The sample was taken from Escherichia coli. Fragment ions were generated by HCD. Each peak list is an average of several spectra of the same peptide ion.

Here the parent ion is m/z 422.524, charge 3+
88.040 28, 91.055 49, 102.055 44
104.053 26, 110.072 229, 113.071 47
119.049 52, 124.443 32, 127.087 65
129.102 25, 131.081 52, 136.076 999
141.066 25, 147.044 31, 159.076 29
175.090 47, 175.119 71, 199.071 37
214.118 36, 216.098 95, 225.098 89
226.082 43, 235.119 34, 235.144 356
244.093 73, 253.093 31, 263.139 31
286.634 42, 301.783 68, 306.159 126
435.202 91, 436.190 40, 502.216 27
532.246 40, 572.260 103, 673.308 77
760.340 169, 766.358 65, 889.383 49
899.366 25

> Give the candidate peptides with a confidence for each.
YVNESTHEMR
Probability correct: 0.99

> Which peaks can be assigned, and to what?
136.076 -> imm Y, 235.144 -> a2, 110.072 -> imm H, 760.340 -> y6, 306.159 -> y2, 572.260 -> y4, 216.098 -> internal NE-CO, 435.202 -> y3, 673.308 -> y5, 244.093 -> internal NE, 175.119 -> y1, 889.383 -> y7, 102.055 -> imm E, 226.082 -> internal NE-H2O, 286.634 -> y4 2+, 436.190 -> y7-H2O 2+, 214.118 -> internal VN, 263.139 -> b2, 502.216 -> y8 2+, 104.053 -> imm M

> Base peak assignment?
The peak at m/z 136.076 comes from imm Y, that is, the immonium ion of tyrosine.